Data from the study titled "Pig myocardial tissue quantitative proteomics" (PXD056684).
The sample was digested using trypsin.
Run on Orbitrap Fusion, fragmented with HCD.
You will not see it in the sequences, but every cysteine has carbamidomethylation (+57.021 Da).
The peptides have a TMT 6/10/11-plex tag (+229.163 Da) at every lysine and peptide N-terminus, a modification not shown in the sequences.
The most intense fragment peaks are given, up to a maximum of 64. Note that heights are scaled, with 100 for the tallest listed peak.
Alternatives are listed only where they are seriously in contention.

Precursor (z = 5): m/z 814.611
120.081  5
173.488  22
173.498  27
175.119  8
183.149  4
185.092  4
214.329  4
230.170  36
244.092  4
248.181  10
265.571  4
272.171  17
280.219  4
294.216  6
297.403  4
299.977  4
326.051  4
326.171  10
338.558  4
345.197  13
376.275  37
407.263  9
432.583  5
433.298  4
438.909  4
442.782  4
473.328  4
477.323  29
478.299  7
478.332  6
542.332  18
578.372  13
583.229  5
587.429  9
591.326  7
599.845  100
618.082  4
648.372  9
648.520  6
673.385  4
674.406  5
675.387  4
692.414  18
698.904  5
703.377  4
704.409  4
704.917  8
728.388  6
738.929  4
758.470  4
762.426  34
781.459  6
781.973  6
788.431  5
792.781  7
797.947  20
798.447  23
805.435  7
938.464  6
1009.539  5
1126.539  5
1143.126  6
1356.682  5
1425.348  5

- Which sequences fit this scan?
  1. KPEAAQDPIDALSGDFDRCPSTTETSENTTK (0.99)

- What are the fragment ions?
  376.275  y1
477.323  y2
578.372  y3
692.414  y4
1009.539  y7
587.429  b1
294.216  b1^2
407.263  b3^2
442.782  b4^2
478.299  b5^2
542.332  b6^2
599.845  b7^2
648.372  b8^2
704.917  b9^2
762.426  b10^2
797.947  b11^2
1126.539  b27^3
674.406  y4-18
675.387  y4-17
591.326  b7-17^2
1356.682  b21-17^2
185.092  internal PS
244.092  internal QD
326.171  internal DPI
120.081  F immonium
230.170  whole tag
798.447  b11^2 M+1